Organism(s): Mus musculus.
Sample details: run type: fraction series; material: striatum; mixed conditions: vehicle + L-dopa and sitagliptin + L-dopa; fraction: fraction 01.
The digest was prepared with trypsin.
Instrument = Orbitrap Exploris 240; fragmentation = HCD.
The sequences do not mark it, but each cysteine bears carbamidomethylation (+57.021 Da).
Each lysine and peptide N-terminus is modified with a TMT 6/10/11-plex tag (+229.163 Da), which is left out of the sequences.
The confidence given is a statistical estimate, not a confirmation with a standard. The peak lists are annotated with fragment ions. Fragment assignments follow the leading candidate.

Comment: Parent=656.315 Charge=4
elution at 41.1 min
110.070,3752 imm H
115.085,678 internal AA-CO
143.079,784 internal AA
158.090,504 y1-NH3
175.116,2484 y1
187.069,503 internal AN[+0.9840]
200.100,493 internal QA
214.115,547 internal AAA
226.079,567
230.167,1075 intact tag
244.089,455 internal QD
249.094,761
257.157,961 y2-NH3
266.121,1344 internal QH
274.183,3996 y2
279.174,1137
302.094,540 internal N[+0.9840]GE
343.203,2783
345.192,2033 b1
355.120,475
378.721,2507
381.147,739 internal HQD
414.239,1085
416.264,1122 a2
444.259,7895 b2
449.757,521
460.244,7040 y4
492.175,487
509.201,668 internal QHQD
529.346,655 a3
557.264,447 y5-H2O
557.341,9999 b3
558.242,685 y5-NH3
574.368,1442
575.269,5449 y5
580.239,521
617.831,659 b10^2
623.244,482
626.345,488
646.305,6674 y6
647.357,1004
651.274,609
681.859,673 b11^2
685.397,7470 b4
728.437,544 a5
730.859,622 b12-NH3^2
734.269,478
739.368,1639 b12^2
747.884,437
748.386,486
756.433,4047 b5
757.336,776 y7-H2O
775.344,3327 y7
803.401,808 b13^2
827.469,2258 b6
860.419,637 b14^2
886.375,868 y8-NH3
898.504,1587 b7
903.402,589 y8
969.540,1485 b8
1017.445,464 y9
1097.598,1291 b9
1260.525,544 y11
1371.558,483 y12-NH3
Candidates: {"DVLQAAAAQHQDQNQEAN[+0.9840]GEVR": "99%"}
Modified residues: deamidation on N18
Chemical formula: C104[13C]4H173N34[15N]O41
Calculated monoisotopic mass: 2621.2633 Da
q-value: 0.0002
Protein match: Golgin subfamily A member 3 (Golga3, P55937)
Position in protein: 359-380
Neutral mass: 2621.231 Da
Order not shown by the fragments: G19-E20